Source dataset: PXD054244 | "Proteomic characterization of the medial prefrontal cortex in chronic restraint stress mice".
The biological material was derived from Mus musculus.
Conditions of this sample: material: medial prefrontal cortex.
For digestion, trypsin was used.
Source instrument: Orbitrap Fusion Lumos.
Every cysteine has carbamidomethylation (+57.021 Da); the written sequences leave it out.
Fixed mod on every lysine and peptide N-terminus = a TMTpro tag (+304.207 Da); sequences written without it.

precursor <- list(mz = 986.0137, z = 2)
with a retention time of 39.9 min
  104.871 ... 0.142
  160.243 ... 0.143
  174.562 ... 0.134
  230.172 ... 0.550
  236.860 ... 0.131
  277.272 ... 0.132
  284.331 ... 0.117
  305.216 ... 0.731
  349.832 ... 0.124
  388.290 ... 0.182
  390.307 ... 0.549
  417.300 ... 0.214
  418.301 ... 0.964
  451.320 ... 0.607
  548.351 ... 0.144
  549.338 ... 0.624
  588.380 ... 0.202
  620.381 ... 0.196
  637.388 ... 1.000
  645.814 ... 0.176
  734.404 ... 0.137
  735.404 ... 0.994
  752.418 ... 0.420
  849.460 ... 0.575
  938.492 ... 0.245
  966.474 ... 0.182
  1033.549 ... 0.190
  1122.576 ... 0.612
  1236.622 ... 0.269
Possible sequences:
- IMADNPSWDGEK (confidence 99%)
Modified residues: only the fixed ones | Calculated mass: 1970.0065 Da | Share of listed intensity explained: 76% | Cleavages seen: 9 of 11 | Source protein: Pre-mRNA-processing-splicing factor 8 (Prpf8, Q99PV0) | Location: 2199-2210 | Taxon: Mus musculus | Residues the ladder does not order: P6-S7, G10-E11
Assigned peaks:
305.216	tag ion
390.307	a1
418.301	b1
451.320	y1
549.338	b2
620.381	b3
637.388	y3
734.404	y4-H2O
735.404	b4
752.418	y4
849.460	b5
938.492	y5
1033.549	b7
1122.576	y7
1236.622	y8